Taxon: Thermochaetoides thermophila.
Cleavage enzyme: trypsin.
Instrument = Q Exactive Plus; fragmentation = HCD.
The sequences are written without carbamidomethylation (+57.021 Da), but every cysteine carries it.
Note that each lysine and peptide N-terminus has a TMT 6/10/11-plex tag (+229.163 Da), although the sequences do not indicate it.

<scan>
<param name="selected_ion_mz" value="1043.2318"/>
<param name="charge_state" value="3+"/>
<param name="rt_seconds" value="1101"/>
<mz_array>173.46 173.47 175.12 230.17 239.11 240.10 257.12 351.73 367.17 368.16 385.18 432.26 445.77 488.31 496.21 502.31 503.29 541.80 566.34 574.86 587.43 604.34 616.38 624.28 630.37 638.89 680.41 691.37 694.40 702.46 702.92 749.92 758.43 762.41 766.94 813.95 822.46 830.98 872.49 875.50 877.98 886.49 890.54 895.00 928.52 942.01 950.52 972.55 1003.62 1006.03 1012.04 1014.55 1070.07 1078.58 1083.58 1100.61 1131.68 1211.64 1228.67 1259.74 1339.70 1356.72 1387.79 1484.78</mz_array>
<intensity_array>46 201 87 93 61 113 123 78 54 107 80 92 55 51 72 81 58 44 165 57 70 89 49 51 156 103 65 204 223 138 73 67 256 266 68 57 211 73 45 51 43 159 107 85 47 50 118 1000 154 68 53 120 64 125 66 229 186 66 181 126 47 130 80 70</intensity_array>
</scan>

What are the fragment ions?
175.12: y_1
432.26: y_4
503.29: y_5
604.34: y_6
691.37: y_7
762.41: y_8
875.50: y_9
972.55: y_10
1100.61: y_11
1228.67: y_12
1356.72: y_13
1484.78: y_14
587.43: b_1
702.46: b_2
351.73: b_2^2+
890.54: b_4
445.77: b_4^2+
1003.62: b_5
502.31: b_5^2+
1131.68: b_6
566.34: b_6^2+
1259.74: b_7
630.37: b_7^2+
1387.79: b_8
694.40: b_8^2+
758.43: b_9^2+
822.46: b_10^2+
886.49: b_11^2+
950.52: b_12^2+
1014.55: b_13^2+
1078.58: b_14^2+
1083.58: y_11-NH3
541.80: y_11-H2O^2+
1211.64: y_12-NH3
1339.70: y_13-NH3
749.92: b_9-NH3^2+
813.95: b_10-NH3^2+
877.98: b_11-NH3^2+
942.01: b_12-NH3^2+
1006.03: b_13-NH3^2+
1070.07: b_14-NH3^2+
257.12: QQ internal
385.18: QQQ internal
230.17: intact tag

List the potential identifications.
1. KDSTIQQQQQQQQQPIASTAGSIR | 99%

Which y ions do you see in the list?
y1, y4, y5, y6, y7, y8, y9, y10, y11, y12, y13 and y14.

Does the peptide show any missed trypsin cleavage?
1: after K1.